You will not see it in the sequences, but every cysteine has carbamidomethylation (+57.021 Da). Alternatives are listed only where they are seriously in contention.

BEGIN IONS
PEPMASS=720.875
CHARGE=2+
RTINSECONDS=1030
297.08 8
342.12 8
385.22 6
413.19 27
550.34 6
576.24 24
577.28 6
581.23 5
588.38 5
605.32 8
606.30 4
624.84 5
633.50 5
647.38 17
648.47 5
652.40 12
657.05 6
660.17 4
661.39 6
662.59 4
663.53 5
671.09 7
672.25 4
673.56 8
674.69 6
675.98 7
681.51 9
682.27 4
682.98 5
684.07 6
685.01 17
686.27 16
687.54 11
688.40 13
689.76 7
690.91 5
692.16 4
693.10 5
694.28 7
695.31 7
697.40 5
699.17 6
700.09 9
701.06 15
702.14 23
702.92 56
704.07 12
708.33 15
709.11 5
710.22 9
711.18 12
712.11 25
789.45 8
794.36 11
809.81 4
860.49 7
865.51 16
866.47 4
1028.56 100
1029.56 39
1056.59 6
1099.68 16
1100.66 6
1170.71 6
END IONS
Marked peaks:
342.12  b5
385.22  a6
413.19  b6
550.34  y13²⁺
576.24  y6
577.28  y6 M+1
581.23  b8
647.38  y7
648.47  y7 M+1
652.40  b9
657.05  y16²⁺
712.11  prec-H2O²⁺
789.45  y9
794.36  b11
860.49  y10
865.51  b12
866.47  b12 M+1
1028.56  y12
1029.56  y12 M+1
1099.68  y13
1100.66  y13 M+1
1170.71  y14
Best candidate: GAAAAAPAAAAAPASSSK
Conf.: 99%
Runners-up: none close
Chemical formula: C60H101N19O22; From protein: Transcription factor 25 (CHLRE_11g467639v5, A0A2K3D7J0); Position in protein: 88-105; Measured neutral mass: 1439.735 Da

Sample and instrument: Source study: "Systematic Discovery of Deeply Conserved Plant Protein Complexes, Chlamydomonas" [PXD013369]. Sample organism: Chlamydomonas reinhardtii. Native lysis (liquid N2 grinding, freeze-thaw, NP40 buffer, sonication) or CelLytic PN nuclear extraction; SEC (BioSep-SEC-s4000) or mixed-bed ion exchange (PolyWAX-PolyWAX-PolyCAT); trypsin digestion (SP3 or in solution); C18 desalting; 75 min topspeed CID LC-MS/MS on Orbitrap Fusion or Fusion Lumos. Sample details: run type: fraction series; material: whole cells; fraction: 50. The digest was prepared with trypsin. Method used for fragmentation: CID. MS2 resolution: low (0.5 m/z tolerance).